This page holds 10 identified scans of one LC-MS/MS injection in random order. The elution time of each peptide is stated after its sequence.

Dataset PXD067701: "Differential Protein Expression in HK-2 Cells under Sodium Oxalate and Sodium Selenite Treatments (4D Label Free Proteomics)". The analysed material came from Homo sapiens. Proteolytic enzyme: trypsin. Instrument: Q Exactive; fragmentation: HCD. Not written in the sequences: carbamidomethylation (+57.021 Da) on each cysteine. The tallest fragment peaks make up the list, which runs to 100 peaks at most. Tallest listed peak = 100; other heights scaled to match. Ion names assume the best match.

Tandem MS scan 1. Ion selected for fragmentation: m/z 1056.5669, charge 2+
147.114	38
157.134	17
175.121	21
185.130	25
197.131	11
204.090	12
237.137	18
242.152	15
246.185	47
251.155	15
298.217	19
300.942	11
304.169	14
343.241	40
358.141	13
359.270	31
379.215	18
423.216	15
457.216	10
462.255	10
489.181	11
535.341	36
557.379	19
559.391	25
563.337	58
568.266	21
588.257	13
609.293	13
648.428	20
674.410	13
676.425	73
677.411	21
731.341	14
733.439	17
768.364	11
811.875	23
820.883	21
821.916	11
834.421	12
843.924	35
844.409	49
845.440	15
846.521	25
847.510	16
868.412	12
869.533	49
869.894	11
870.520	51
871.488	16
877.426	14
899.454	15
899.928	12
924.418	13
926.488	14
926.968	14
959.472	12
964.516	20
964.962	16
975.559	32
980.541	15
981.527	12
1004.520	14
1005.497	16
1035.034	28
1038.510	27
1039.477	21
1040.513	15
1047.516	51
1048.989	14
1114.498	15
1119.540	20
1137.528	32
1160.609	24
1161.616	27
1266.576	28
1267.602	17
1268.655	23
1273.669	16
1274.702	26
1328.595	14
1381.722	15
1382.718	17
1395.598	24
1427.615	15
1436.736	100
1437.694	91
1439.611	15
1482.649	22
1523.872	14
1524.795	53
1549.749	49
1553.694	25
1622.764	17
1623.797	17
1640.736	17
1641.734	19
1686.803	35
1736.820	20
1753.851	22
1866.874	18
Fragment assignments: b6 (676.425), b5 (563.337), y14 (1549.749), y2 (246.185), y1 (147.114), a5 (535.341), y15^2 (843.924), y10 (1137.528), b9 (975.559), y3 (359.270), y11 (1266.576), y5 (559.391), b8 (846.521), b2 (185.130), b15-H2O^2 (811.875), b16 (1753.851), b15^2 (820.883), b16-NH3 (1736.820), y10-H2O (1119.540), b3 (298.217), b15 13C (1641.734), b7 (733.439), a2 (157.134), b15 (1640.736), b15-H2O (1622.764), y16-NH3^2 (899.454), b16^2 (877.426), y6 (674.410), b16-H2O^2 (868.412), b14-H2O^2 (768.364)
Call: AILQHLGLESTCDDSIIVK (prob. 0.99)
Retention time: 73.0 min

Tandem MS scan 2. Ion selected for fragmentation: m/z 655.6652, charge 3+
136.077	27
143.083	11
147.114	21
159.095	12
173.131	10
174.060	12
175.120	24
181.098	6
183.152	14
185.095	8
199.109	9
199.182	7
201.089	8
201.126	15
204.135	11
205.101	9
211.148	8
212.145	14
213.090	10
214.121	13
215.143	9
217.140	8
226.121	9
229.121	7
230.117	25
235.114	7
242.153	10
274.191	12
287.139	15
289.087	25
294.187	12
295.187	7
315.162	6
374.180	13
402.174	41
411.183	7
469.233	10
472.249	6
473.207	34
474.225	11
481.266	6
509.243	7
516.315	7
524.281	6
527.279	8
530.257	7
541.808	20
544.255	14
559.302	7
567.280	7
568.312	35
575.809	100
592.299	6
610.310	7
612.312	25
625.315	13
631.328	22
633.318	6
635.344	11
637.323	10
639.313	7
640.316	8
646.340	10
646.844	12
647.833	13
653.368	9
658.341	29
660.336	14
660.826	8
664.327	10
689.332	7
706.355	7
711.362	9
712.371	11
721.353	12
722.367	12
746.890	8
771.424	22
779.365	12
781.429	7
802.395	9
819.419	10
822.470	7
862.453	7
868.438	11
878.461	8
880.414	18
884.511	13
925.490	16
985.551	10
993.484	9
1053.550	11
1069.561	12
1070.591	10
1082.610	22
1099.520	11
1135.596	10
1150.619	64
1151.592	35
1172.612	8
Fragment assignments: y11^2 (575.809), y11 (1150.619), b3 (402.174), b4 (473.207), b2 (289.087), y1 (175.120), y12-H2O^2 (631.328), y8 (925.490), b5 (544.255), AAA internal (214.121), a3 (374.180), y2 (274.191), b1 (174.060), y10 (1053.550), y14^2 (711.362), y5 (653.368), PGA internal (226.121), y15^2 (746.890), y10^2 (527.279), y12^2 (640.316), y6 (781.429), y11-NH3^2 (567.280), y4 (516.315)
Call: [Acetyl]-MDLAAAAEPGAGSQHLEVR (prob. 0.99)
Retention time: 68.2 min

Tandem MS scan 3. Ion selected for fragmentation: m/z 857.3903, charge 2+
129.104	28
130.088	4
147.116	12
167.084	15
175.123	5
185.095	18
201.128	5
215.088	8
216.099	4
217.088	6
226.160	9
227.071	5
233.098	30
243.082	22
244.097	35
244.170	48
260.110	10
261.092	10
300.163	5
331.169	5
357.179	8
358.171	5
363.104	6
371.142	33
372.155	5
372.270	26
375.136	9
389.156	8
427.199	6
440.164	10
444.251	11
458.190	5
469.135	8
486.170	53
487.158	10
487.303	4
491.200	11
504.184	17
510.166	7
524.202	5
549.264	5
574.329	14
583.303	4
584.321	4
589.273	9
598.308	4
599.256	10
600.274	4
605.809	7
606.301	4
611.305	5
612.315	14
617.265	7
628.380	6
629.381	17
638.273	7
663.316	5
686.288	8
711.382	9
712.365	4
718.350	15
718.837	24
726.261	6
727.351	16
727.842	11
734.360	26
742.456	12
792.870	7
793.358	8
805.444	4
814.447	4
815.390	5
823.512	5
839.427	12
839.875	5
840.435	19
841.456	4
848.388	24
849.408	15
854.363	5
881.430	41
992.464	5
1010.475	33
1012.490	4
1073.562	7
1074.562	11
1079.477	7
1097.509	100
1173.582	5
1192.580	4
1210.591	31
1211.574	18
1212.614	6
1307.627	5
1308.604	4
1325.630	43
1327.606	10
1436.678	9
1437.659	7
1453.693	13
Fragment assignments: y9 (1097.509), b4-H2O (486.170), y2 (244.170), y11 (1325.630), y7 (881.430), QD internal (244.097), b3-H2O (371.142), y8 (1010.475), y10 (1210.591), a2 (233.098), y1-H2O (129.104), y6 (734.360), y3 (372.270), precursor-H2O^2 (848.388), y12-NH3^2 (718.837), b2-H2O (243.082), b4 (504.184), y12^2 (727.351), y12-H2O^2 (718.350), y5 (574.329), y12 (1453.693), y1 (147.116), CSDK internal (491.200), b2 (261.092), b5-H2O (599.256), b4-NH3 (487.158), MQ internal (260.110), y12-NH3 (1436.678), MQD internal (375.136), a5 (589.273), y2-H2O (226.160), QDL internal (357.179), b3 (389.156), b6-H2O (686.288), y13^2 (792.870), b5 (617.265), y10^2 (605.809), CSD internal (363.104), y8-H2O (992.464), y11^2 (663.316), y11-H2O (1307.627), y9^2 (549.264), LS internal (201.128), SDK internal (331.169), y4 (487.303), y10-H2O (1192.580), y11-NH3 (1308.604), y1-NH3 (130.088), QD-CO internal (216.099)
Call: EMQDLSEFCSDKPK (prob. 0.99)
Retention time: 23.2 min

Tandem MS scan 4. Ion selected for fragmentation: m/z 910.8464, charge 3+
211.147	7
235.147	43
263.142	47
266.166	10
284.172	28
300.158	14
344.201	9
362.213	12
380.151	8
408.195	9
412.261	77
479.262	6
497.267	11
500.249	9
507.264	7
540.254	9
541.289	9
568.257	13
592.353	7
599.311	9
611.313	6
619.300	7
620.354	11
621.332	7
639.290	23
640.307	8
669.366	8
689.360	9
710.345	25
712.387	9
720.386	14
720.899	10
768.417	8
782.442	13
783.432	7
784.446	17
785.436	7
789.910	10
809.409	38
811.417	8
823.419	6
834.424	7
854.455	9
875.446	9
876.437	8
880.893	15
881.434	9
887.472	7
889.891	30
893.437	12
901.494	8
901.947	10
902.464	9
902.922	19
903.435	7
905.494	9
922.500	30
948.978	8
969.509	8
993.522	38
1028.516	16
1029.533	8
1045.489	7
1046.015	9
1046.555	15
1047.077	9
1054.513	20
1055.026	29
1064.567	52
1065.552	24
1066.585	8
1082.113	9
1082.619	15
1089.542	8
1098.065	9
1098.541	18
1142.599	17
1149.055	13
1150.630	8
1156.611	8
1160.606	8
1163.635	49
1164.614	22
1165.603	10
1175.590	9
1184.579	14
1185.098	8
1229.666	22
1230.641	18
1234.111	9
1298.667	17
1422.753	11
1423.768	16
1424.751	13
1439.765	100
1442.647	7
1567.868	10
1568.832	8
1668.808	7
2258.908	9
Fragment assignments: y14 (1439.765), y4 (412.261), b11 (1064.567), b12 (1163.635), b10 (993.522), b8 (809.409), b6 (639.290), y15^2 (784.446), y11 (1142.599), y14-NH3 13C (1423.768), b11-H2O (1046.555), y22^2 13C (1082.619), b3 (300.158), y14^2 (720.386), y7 (782.442), b5 (568.257), b10^2 (497.267), y14-NH3 (1422.753), y15 (1567.868), y5 (541.289), y22^2 (1082.113), y23^2 (1150.630), y6 (669.366)
Call: AVEMHAAVIAAVKPLSSSSVLQEPPAK (prob. 0.99)
Retention time: 71.1 min

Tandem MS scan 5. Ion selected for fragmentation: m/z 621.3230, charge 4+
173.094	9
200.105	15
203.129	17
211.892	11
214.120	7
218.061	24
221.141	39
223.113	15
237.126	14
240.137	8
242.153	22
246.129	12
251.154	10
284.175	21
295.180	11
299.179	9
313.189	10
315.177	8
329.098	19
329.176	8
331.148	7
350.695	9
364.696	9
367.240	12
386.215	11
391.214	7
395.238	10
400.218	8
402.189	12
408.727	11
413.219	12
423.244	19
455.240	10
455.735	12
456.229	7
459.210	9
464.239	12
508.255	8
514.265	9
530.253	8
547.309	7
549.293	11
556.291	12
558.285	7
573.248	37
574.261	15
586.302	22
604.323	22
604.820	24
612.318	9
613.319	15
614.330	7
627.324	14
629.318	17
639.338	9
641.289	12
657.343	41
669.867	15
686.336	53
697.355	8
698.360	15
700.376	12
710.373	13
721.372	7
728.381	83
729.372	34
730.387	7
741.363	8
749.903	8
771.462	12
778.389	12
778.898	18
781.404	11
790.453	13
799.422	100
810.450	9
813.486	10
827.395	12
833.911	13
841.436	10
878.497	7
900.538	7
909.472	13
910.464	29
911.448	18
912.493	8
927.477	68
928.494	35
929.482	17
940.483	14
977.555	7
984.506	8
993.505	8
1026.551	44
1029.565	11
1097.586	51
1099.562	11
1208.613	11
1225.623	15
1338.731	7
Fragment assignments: b8 (799.422), b7 (728.381), b9 (927.477), y5 (686.336), y9 (1097.586), y8 (1026.551), b6 (657.343), y4 (573.248), b9-NH3 (910.464), GC internal (218.061), y10-NH3^2 (604.820), b5 (586.302), y10-H2O^2 (604.323), LQ internal (242.153), y2 (284.175), b4 (423.244), b15^2 13C (778.898), b12^2 (629.318), y10^2 (613.319), y11^2 (669.867), AQ internal (200.105), y10 (1225.623), y17-NH3^2 (940.483), b9-H2O (909.472), b16-NH3^2 (833.911), b7-H2O (710.373), b9^2 (464.239), b15^2 (778.389), y3 (413.219), y7-NH3^2 (455.735), y10-NH3 (1208.613), y9^2 (549.293), b8-H2O (781.404), LH internal (251.154), b9-H2O^2 (455.240), LQA internal (313.189), b7^2 (364.696), QGCL internal (459.210), b2 (173.094), b6-H2O (639.338), y12-NH3^2 (741.363), b10 (984.506), b6^2 (329.176), y6^2 (400.218), b8-H2O^2 (391.214), GCL internal (331.148), y11 (1338.731), AAA internal (214.120)
Call: TALHYAAAQGCLQAVQILCEHK (prob. 0.99)
Retention time: 58.5 min

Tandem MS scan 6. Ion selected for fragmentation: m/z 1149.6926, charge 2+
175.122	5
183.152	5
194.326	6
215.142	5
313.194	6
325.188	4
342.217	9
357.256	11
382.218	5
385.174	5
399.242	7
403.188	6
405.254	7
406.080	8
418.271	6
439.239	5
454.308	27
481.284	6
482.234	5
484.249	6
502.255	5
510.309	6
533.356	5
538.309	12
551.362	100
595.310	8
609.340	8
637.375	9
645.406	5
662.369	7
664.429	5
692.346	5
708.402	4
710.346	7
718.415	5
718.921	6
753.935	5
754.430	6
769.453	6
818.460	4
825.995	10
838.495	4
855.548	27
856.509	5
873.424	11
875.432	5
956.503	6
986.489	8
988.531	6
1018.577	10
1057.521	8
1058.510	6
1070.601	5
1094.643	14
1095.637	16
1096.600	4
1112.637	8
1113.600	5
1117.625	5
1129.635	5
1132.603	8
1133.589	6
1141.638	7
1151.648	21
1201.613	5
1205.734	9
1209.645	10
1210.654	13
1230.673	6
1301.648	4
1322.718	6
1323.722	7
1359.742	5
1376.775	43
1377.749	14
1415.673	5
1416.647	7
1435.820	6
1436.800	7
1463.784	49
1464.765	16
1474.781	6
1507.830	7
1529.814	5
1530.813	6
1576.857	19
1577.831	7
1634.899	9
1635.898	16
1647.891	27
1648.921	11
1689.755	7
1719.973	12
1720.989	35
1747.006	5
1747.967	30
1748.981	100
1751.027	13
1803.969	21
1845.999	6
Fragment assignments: y5 (551.362), b16 (1747.967), y4 (454.308), b15 13C (1635.898), b11 13C (1210.654), y3 (357.256), b11 (1209.645), b15 (1634.899), b12 13C (1323.722), LPPP internal (405.254), b12 (1322.718), b13 (1435.820), b7 (769.453), b13^2 13C (718.921), b13^2 (718.415), b14^2 (753.935), b2 (215.142), y6 (664.429), y13-NH3^2 (708.402)
Call: TLVAVERPLDDIIAQLPPPIK (prob. 0.99)
Retention time: 137.7 min

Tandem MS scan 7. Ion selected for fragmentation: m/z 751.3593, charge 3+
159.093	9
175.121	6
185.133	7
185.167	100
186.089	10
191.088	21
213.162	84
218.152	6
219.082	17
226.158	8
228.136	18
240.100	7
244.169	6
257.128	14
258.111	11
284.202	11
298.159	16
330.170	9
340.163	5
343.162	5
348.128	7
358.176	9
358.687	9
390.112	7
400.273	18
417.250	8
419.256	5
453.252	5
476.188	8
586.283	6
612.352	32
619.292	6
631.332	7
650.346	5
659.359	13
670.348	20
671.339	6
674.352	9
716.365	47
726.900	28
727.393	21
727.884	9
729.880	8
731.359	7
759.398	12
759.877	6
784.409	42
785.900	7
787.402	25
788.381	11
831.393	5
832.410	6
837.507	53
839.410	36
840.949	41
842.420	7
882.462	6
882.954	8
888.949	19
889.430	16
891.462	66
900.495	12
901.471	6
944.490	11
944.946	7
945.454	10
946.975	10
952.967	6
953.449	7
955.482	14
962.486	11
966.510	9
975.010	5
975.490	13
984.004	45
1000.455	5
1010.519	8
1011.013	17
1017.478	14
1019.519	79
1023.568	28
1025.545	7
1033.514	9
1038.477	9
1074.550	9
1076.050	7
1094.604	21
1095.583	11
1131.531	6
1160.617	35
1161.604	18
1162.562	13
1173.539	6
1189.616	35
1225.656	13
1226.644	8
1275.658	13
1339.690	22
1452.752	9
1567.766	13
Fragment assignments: y6 (716.365), y15^2 (839.410), y10 (1160.617), y7 (787.402), a2 (191.088), y16^2 (888.949), b2 (219.082), y18^2 (1017.478), y8 (900.495), y14^2 (759.398), y6^2 (358.687), b4 (476.188), y3 (417.250), b3 (348.128), y1 (175.121), y8-H2O (882.462), y17^2 (952.967)
Call: SMEQVCGGDKPYIAPSDLER (prob. 0.99)
Apparently also in the isolation window: VLAGQTLDINMAGEPKPDRPK (3+, m/z 750.75): b2 (213.162), y2 (244.169), b3 (284.202), y3 (400.273), y5 (612.352), y7 (837.507), y9 (1023.568), y10 (1094.604), y11 (1225.656), y12 (1339.690)
Retention time: 33.2 min

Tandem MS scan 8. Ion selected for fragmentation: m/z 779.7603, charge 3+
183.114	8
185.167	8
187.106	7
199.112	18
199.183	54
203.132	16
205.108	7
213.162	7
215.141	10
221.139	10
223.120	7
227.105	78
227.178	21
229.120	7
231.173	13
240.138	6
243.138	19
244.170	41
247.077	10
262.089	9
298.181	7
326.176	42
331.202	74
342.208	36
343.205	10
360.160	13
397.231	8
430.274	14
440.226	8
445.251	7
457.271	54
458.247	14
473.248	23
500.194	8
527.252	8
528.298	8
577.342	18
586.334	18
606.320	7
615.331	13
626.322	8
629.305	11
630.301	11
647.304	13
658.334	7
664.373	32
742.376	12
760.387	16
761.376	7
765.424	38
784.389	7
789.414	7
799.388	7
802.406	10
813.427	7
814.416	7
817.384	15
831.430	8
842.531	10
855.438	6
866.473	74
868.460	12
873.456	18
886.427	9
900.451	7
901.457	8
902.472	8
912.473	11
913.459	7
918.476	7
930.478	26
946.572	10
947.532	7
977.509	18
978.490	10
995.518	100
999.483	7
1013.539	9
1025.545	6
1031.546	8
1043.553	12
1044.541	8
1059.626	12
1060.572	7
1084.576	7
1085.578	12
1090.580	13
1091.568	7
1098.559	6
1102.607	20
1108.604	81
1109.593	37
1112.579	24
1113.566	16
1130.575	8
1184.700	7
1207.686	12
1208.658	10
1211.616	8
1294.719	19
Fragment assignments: y9 (995.518), y10 (1108.604), y8 (866.473), y3 (331.202), a2 (199.183), y2 (244.170), y7 (765.424), b3 (342.208), y6 (664.373), b9 (930.478), y21^2 (1112.579), b4 (473.248), b2 (227.178), y12 (1294.719), IE internal (243.138), y5 (577.342), y9-H2O (977.509), b5 (586.334), b8 (873.456), y4 (430.274), IDM internal (360.160), y10-H2O (1090.580), b10 (1043.553), y11 (1207.686), b9-H2O (912.473), IE-CO internal (215.141), DM internal (247.077), b7 (802.406), y9-NH3 (978.490), b11 (1130.575), VI-CO internal (185.167), a9 (902.472), a4 (445.251), y10-NH3 (1091.568), VI internal (213.162), b7-H2O (784.389), ID internal (229.120), b8-H2O (855.438), b10-H2O (1025.545)
Call: LIDMLSEAGLSVIETTSFVSPK (prob. 0.99)
Retention time: 142.1 min

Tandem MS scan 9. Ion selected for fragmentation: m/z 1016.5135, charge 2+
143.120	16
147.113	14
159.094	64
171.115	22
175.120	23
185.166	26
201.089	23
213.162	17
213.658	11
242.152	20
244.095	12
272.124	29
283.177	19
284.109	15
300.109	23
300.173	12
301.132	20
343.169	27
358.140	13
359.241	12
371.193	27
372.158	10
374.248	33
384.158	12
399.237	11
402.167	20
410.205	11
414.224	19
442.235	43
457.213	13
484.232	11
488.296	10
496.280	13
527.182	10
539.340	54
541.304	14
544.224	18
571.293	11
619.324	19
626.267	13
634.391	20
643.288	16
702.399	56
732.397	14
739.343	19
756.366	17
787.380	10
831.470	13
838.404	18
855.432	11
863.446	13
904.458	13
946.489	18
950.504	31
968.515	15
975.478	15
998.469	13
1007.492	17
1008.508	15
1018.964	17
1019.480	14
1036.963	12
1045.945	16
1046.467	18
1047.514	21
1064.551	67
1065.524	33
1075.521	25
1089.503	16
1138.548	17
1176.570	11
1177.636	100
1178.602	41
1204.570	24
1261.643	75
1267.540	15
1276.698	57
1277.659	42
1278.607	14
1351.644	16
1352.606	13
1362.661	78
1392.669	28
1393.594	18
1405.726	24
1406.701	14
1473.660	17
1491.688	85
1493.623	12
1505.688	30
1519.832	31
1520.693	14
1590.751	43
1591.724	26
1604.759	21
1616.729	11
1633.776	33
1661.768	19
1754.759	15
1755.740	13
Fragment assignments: y13 (1491.688), y12 (1362.661), y14 (1590.751), b5 (442.235), AEA internal (272.124), b4 (371.193), y10 (1204.570), y1 (175.120), b2 (171.115), b3 (242.152), y5 (619.324), y8 (946.489), precursor-H2O^2 (1007.492), y13-H2O (1473.660), a2 (143.120), y6 (732.397), b6 (541.304), y7 (831.470), y3 (359.241), y14-NH3^2 (787.380)
Call: AVAEAVETGEEDVIMEALR (prob. 0.99)
Retention time: 110.2 min

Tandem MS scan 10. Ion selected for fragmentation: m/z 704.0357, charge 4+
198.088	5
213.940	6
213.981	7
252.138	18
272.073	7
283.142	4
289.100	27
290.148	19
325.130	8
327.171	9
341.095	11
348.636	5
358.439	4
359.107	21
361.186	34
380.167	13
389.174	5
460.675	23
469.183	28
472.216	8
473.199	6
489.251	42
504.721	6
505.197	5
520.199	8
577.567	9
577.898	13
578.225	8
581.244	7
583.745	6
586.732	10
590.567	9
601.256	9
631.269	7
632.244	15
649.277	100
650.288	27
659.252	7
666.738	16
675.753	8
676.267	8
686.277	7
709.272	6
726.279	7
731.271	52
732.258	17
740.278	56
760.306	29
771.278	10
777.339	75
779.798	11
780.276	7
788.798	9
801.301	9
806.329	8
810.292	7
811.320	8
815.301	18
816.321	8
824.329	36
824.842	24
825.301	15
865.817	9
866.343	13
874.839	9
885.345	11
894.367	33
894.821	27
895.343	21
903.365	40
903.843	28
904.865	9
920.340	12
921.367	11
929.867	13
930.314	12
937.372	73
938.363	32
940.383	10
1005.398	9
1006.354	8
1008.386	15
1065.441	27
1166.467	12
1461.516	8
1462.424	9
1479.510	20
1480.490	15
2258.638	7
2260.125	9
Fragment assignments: y5 (649.277), y6 (777.339), y7 (937.372), b12^2 (740.278), b12-H2O^2 (731.271), y4 (489.251), b16^2 (903.365), b14^2 (824.329), y3 (361.186), precursor^3 (938.363), y6-NH3 (760.306), y7^2 (469.183), b16-NH3^2 (894.821), QC internal (289.100), y9 (1065.441), y7-NH3^2 (460.675), y23^3 (895.343), b3-H2O (359.107), b12 (1479.510), y2 (290.148), b14-H2O^2 (815.301), b11-H2O^2 (666.738), y8 (1008.386), y5-NH3 (632.244), y6-H2O^2 (380.167), b17-H2O^2 (929.867), y22^3 (866.343), y10 (1166.467), y7-NH3 (920.340), b13-H2O^2 (779.798), b10-H2O^2 (586.732), b15^2 (874.839), b13^2 (788.798), b15-H2O^2 (865.817), y16^2 (904.865), PATG internal (327.171), b12-H2O (1461.516), b11^2 (675.753), y4-NH3 (472.216), y5-H2O (631.269), b13-NH3^2 (780.276), y10^2 (583.745), y6^2 (389.174)
Call: ESCPCHPHGQCEPATGACQCQADR (prob. 0.99)
Retention time: 13.5 min